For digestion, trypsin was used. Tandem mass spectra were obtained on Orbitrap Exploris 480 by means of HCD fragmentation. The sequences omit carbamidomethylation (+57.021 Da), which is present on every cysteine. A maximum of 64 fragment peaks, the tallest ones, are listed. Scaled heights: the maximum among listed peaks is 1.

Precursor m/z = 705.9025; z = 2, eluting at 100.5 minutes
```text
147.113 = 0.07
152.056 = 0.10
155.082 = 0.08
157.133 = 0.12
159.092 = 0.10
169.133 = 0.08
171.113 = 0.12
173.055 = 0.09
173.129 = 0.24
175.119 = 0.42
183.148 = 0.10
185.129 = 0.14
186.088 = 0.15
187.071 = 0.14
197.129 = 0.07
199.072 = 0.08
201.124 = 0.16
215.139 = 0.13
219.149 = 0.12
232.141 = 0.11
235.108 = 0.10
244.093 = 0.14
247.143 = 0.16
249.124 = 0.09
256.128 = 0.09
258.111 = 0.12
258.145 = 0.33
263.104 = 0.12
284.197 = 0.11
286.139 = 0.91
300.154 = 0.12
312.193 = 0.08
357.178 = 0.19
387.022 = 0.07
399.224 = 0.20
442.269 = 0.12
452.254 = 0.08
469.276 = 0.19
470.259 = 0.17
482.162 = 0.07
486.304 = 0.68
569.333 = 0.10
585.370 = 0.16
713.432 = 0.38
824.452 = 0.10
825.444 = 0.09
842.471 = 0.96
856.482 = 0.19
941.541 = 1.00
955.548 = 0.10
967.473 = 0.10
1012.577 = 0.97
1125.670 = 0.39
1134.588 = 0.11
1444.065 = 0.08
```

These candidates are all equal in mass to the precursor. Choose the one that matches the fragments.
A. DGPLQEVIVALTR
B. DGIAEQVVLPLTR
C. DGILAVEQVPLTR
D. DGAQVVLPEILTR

The answer is C. For the b and y ions, the match counts are 2 for A, 6 for B, 13 for C and 3 for D.

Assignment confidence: high, 99%
Fragment ions: 157.133 [int LA-28], 169.133 [int VP-28], 171.113 [int GI], 173.055 [b2], 175.119 [y1], 185.129 [int LA], 197.129 [int VP], 215.139 [int LT], 258.145 [a3], 284.197 [int GIL], 286.139 [b3], 300.154 [int AVE], 312.193 [int PLT], 357.178 [int VEQ], 399.224 [b4], 442.269 [a5], 452.254 [b5-18], 469.276 [y4-17], 470.259 [b5], 486.304 [y4], 569.333 [b6], 585.370 [y5], 713.432 [y6], 824.452 [y7-18], 825.444 [y7-17], 842.471 [y7], 941.541 [y8], 1012.577 [y9], 1125.670 [y10]